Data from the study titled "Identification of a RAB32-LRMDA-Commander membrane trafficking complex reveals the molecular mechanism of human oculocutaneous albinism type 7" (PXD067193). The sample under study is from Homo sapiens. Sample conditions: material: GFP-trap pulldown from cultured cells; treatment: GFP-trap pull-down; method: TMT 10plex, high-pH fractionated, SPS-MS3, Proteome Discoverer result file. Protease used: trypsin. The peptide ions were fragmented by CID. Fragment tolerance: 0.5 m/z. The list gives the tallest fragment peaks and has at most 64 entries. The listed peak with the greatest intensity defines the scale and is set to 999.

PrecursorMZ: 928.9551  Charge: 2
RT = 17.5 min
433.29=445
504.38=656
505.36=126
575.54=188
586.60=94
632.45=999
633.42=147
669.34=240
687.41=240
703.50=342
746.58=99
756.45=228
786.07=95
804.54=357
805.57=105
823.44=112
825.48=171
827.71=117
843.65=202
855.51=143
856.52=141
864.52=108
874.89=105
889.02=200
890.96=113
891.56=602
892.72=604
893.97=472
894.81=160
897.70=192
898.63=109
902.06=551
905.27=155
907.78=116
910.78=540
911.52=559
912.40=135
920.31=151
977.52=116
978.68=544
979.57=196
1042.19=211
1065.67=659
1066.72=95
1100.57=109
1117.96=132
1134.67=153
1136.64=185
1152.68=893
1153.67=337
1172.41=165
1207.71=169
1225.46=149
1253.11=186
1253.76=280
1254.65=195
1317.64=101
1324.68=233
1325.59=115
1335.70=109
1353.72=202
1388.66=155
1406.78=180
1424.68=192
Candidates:
1) EGTGSTATSSSSTAGAAGK[TMT6plex] (0.99)
Calculated monoisotopic mass: 1855.8962 Da
Mass error: -0.3 ppm
Bonds covered: 13 of 18
Protein match: Eukaryotic translation initiation factor 3 subunit H (EIF3H, O15372)
Labelled peaks: 433.29: y2 | 504.38: y3 | 505.36: y3 iso1 | 575.54: y4 | 632.45: y5 | 633.42: y5 iso1 | 687.41: b8-H2O | 703.50: y6 | 804.54: y7 | 805.57: y7 iso1 | 864.52: y18^2+ | 891.56: y8 | 978.68: y9 | 979.57: y9 iso1 | 1065.67: y10 | 1066.72: y10 iso1 | 1134.67: y11-H2O | 1152.68: y11 | 1153.67: y11 iso1 | 1225.46: b14 | 1253.76: y12 | 1254.65: y12 iso1 | 1324.68: y13 | 1325.59: y13 iso1 | 1335.70: b16-H2O | 1353.72: b16 | 1424.68: b17